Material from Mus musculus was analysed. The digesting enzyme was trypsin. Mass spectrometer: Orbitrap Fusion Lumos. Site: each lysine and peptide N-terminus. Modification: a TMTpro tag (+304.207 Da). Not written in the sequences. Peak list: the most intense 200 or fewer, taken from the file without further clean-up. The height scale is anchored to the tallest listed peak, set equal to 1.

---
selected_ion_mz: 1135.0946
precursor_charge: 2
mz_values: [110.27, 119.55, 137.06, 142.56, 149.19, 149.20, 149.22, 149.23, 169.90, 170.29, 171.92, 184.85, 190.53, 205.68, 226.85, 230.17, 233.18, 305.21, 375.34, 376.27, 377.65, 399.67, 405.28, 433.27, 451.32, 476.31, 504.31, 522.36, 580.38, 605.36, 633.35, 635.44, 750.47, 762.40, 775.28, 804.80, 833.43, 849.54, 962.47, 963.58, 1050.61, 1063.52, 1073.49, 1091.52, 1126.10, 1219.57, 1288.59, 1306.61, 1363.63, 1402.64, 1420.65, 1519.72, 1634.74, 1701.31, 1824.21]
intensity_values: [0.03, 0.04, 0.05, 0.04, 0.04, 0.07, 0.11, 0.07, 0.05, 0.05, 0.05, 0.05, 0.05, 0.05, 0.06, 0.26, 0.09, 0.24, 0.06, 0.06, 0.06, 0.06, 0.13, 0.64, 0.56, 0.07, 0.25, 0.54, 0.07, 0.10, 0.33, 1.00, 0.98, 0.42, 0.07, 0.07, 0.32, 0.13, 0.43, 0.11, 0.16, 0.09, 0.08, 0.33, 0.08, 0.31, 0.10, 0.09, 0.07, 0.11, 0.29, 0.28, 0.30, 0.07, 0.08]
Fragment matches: [(305.21, "whole tag"), (405.28, "a1"), (433.27, "b1"), (451.32, "y1"), (476.31, "a2"), (504.31, "b2"), (522.36, "y2"), (605.36, "a3"), (633.35, "b3"), (635.44, "y3"), (750.47, "y4"), (762.40, "b4"), (833.43, "b5"), (849.54, "y5"), (962.47, "b6"), (963.58, "y6"), (1050.61, "y7"), (1063.52, "a7"), (1091.52, "b7"), (1126.10, "prec-18(2+)"), (1219.57, "b8"), (1288.59, "b9-18"), (1306.61, "b9"), (1402.64, "b10-18"), (1420.65, "b10"), (1519.72, "b11"), (1634.74, "b12")]
Rank 1: QAEEAEEQSNVN[Deamidated]LAK
Assignment confidence: 99%
Modified residues: deamidation on N12
Calculated mass: 2268.1731 Da
Bond coverage: 14 of 14
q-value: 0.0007
Order not fixed by the main ion series: none